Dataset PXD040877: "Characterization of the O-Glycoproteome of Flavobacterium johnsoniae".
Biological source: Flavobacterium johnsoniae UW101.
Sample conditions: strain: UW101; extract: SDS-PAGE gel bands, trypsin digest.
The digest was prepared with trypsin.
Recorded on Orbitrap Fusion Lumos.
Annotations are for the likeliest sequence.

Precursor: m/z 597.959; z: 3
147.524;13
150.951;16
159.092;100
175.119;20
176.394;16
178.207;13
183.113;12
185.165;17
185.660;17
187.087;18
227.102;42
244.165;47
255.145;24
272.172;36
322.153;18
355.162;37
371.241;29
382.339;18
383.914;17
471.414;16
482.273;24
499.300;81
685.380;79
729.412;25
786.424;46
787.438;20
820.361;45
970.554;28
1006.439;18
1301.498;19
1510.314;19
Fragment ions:
y1: 175.12
y2: 272.17
y3: 371.24
y4: 499.30
y5: 685.38
y6: 786.42
b7: 820.36
b8: 1006.44
y2-NH3: 255.15
y4-NH3: 482.27
immonium W: 159.09
Peptide: KFGEGWDWTWQVPR 99%
Share of listed intensity explained: 54%; Cleavages seen: 7 of 13; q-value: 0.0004; Precursor neutral mass: 1790.855 Da; Residues whose order the peaks leave open: K1-D7